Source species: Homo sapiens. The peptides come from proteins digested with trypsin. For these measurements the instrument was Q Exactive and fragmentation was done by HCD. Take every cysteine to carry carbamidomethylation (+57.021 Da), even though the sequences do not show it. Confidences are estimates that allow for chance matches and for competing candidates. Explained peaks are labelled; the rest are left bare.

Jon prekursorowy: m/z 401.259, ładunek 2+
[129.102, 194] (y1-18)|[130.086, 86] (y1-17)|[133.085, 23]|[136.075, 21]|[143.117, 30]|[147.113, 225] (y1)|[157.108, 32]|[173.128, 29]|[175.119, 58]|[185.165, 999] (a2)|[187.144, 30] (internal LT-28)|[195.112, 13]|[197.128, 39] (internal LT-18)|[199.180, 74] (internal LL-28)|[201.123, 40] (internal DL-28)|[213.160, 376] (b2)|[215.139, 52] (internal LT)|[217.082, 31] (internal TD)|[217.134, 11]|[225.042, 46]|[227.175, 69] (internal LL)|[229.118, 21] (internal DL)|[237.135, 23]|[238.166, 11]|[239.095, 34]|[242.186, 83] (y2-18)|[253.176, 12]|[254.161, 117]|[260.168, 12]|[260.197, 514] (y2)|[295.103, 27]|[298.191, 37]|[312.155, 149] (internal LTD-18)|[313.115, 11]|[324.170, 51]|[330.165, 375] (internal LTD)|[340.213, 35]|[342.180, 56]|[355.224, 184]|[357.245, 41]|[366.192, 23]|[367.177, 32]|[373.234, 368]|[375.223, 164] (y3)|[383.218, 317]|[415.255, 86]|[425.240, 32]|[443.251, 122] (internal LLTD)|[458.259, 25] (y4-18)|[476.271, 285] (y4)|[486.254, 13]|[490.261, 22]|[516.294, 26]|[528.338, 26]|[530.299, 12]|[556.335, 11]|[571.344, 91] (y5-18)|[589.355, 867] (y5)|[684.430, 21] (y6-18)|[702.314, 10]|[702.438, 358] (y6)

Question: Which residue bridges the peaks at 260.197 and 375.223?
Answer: Gap: 115.026 | Match: aspartate (D) | Residue mass: 115.027

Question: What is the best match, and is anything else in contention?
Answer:
  VLLTDLK, 0.99

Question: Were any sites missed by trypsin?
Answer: Zero missed sites.

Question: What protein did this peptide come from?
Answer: Aldehyde dehydrogenase 1A1 (ALDH1A1, P00352), residues 11 to 17.

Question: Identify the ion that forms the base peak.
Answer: Identity of m/z 185.165: a2 - the first 2 residues (VL), charge 1+, minus CO.